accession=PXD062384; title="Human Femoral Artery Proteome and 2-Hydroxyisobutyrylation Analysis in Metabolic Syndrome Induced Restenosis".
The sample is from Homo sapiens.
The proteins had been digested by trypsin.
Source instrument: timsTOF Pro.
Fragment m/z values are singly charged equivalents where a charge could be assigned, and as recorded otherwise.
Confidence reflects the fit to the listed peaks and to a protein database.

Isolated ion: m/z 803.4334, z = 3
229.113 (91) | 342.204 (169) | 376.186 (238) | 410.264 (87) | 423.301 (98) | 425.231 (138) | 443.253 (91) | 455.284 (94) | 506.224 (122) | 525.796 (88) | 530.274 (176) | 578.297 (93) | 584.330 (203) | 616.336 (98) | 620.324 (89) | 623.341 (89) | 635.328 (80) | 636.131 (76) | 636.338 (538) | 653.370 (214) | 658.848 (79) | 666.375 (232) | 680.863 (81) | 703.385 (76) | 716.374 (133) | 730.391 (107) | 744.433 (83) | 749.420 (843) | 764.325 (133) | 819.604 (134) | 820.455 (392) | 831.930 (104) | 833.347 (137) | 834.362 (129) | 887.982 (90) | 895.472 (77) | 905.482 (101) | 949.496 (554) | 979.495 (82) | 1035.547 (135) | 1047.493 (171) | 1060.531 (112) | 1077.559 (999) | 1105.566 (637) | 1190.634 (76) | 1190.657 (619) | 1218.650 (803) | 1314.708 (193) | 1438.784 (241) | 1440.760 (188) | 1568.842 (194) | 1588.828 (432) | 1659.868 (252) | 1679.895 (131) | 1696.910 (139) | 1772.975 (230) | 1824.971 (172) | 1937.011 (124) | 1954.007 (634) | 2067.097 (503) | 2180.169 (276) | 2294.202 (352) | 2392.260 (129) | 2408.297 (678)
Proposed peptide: LDLLEQQHQLIQEALIFDNK
Match confidence: almost certain
Modified residues: none | Calculated mass: 2407.2747 Da | Mass error: +1.5 ppm | Bonds covered: 14 of 19 | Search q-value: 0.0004 | From protein: Alpha-actinin-4 (ACTN4, O43707)
Fragment matches:
- 376.186: y3
- 636.338: y5
- 749.420: y6
- 820.455: y7
- 949.496: y8
- 1077.559: y9
- 1190.634: y10
- 1568.842: y13
- 1696.910: y14
- 1824.971: y15
- 1954.007: y16
- 2067.097: y17
- 2180.169: y18
- 342.204: b3
- 455.284: b4
- 584.330: b5
- 1105.566: b9
- 1218.650: b10
- 666.375: b11++
- 730.391: b12++
- 1588.828: b13
- 1659.868: b14
- 1772.975: b15
- 506.224: y4-NH3
- 1060.531: y9-NH3
- 530.274: y9-H2O++
- 1679.895: y14-NH3
- 1937.011: y16-NH3
- 1314.708: b11-NH3
- 1190.657: a10
- 2408.297: precursor